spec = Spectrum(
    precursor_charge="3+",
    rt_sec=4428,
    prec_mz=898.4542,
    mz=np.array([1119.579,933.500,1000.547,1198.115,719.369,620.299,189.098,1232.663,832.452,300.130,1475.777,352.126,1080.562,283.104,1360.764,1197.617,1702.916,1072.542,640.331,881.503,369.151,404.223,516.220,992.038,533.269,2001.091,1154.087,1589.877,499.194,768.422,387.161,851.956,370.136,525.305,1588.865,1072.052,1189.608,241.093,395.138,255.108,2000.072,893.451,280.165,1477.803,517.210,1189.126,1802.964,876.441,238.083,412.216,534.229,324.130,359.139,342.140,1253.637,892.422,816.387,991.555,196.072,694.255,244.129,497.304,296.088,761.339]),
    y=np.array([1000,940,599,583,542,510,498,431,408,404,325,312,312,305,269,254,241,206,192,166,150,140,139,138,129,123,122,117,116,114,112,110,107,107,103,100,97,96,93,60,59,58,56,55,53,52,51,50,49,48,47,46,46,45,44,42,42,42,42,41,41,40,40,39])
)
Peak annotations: 404.223 y3 +QTR; 533.269 y4 +E; 620.299 y5 +S; 719.369 y6 +V; 832.452 y7 +L; 933.500 y8 +T; 1119.579 y9 +W; 1232.663 y10 +L; 1360.764 y11 +K; 1475.777 y12 +D; 1588.865 y13 +L; 1702.916 y14 +N; 851.956 y14^2; 2000.072 y17 +PTV; 1000.547 y17^2; 1080.562 y18^2 +C[Carbamidomethyl]; 1154.087 y19^2 +F; 1197.617 y20^2 +S; 300.130 b2 +[Carbamidomethyl]-NQ; 387.161 b3 +S; 534.229 b4 +F; 694.255 b5 +C[Carbamidomethyl]; 991.555 y17-H2O^2; 992.038 y17-NH3^2; 283.104 b2-NH3; 369.151 b3-H2O; 370.136 b3-NH3; 516.220 b4-H2O; 517.210 b4-NH3; 1072.052 b18-H2O^2; 1072.542 b18-NH3^2; 244.129 int(DK); 359.139 int(C[Carbamidomethyl]PT); 395.138 int(SFC[Carbamidomethyl]); 412.216 int(PTVN); 525.305 int(PTVNL); 640.331 int(PTVNLD); 1198.115 y20^2+i; 1589.877 y13+i; 2001.091 y17+i
Likeliest peptide: [Carbamidomethyl]-NQSFC[Carbamidomethyl]PTVNLDKLWTLVSEQTR
Probability correct: 60%
Observed mass: 2692.341 Da

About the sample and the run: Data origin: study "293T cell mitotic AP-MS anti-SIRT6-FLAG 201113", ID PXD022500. In terms of species, the sample is from Homo sapiens. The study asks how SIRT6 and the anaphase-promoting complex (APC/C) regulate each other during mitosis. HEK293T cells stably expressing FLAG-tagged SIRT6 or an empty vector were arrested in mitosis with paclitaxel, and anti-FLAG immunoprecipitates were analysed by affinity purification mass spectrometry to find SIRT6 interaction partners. Sample conditions: strain: HEK293T; material: cells; treatment: paclitaxel (mitotic arrest); time: mitosis; medium: DMEM with 10% fetal bovine serum; extract: anti-FLAG immunoprecipitation, in-gel digest. The digestion used trypsin. The instrument in this experiment was Q Exactive HF; ions were fragmented by HCD.